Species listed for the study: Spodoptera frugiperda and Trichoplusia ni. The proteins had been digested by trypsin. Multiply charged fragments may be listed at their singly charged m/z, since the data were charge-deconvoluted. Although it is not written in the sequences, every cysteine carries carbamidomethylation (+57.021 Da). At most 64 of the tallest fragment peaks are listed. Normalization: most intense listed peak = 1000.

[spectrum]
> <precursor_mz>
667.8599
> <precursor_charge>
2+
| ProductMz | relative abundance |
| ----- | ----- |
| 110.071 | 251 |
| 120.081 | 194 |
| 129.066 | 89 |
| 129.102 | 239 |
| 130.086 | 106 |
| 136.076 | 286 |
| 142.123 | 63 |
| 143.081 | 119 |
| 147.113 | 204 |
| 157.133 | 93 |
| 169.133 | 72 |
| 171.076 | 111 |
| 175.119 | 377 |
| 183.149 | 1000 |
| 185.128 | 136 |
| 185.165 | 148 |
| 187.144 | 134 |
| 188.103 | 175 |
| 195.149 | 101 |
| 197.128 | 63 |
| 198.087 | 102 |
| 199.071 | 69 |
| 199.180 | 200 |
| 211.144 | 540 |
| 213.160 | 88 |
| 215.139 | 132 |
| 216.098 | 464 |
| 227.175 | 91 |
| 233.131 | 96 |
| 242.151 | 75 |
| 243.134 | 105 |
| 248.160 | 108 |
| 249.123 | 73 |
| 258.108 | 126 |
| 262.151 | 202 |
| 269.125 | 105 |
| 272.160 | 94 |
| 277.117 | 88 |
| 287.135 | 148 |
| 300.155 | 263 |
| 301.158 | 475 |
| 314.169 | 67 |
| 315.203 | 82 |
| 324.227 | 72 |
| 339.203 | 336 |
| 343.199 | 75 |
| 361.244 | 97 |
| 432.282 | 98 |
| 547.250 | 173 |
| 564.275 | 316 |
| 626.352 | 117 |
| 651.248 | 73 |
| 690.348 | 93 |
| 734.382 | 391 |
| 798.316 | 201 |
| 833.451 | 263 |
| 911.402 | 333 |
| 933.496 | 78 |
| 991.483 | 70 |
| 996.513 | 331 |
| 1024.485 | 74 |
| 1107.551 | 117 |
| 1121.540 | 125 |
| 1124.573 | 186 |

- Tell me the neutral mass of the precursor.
  By the relation M = (m/z − 1.00728) × 2, M is 1333.705 Da.

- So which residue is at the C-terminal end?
  The residue is arginine (R).

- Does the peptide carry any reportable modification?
  No reportable modification.

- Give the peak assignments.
  175.119	y1 +R
564.275	y4 +PYE
734.382	y6 +GI
833.451	y7 +V
996.513	y8 +Y
1124.573	y9 +Q
211.144	b2 +PL
339.203	b3 +Q
287.135	y2-17
547.250	y4-17
1107.551	y9-17
183.149	a2
136.076	Y immonium

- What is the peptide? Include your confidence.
  PLQYVGIPYER
P(correct): 99%
Other candidates: -

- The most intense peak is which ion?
  At m/z 183.149: a2, corresponding to the first 2 residues (PL), charge 1+, minus CO.

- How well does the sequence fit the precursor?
  Calc. m/z 667.8588, error +1.7 ppm.

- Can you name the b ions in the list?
  b2 and b3.

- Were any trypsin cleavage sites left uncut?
  Zero missed sites.